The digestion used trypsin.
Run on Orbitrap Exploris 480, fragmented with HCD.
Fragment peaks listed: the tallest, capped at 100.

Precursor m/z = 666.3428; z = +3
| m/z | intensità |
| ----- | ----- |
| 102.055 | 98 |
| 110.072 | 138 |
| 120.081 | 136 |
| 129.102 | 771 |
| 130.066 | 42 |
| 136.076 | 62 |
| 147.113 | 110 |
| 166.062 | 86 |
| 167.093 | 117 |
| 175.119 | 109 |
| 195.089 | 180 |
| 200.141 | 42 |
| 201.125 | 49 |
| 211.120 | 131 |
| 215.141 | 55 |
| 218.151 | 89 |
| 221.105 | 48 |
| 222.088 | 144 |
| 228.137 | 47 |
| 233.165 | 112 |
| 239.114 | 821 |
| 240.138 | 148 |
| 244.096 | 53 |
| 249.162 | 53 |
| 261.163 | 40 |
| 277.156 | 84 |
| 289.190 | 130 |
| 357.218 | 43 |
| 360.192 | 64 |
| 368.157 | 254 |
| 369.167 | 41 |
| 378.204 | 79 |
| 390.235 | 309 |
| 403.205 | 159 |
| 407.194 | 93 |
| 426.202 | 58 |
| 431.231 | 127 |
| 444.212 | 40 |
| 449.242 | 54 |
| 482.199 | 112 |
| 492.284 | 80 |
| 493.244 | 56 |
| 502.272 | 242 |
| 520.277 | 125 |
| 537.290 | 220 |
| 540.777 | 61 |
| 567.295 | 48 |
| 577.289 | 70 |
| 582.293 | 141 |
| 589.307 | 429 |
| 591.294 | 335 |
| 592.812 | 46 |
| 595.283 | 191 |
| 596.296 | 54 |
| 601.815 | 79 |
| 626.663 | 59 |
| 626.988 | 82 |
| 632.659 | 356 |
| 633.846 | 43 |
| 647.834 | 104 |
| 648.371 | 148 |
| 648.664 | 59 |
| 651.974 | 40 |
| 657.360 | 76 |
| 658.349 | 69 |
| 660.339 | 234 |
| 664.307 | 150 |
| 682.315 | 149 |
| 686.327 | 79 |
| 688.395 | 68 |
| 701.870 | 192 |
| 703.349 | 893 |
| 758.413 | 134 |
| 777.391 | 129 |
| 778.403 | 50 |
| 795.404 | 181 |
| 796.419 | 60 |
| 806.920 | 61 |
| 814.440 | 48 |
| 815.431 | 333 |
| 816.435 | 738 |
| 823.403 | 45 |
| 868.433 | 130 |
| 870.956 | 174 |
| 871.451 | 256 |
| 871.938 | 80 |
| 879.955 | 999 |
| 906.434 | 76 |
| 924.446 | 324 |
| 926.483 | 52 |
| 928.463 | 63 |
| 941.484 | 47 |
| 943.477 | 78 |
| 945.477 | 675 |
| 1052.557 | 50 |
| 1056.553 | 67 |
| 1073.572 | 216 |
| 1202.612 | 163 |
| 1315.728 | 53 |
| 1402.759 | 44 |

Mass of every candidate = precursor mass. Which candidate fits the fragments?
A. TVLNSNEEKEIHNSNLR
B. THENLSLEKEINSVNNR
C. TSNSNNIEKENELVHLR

B, namely THENLSLEKEINSVNNR. b and y ions that find a matching peak: 2 for A, 25 for B and 2 for C.

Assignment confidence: very strong
What each peak is: immonium E = 102.055, immonium H = 110.072, y1+ = 175.119, NL-CO internal = 200.141, LS internal = 201.125, a2+ = 211.120, b2-H2O+ = 221.105, NL internal = 228.137, b2+ = 239.114, EN internal = 244.096, b3+ = 368.157, y3+ = 403.205, ENLS internal = 444.212, b4+ = 482.199, y4+ = 502.272, y9++ = 537.290, b10-H2O++ = 582.293, y5+ = 589.307, b10++ = 591.294, y10-H2O++ = 592.812, b5+ = 595.283, y10++ = 601.815, y16+++ = 632.659, b11++ = 647.834, y11++ = 658.349, p-H2O+++ = 660.339, b6-H2O+ = 664.307, b6+ = 682.315, y6-NH3+ = 686.327, y12++ = 701.870, y6+ = 703.349, y13++ = 758.413, b7-H2O+ = 777.391, b7+ = 795.404, y14-NH3++ = 806.920, y14++ = 815.431, y7+ = 816.435, y15-H2O++ = 870.956, y15-NH3++ = 871.451, y15++ = 879.955, b8-H2O+ = 906.434, b8+ = 924.446, y8+ = 945.477, y9-NH3+ = 1056.553, y9+ = 1073.572, y10+ = 1202.612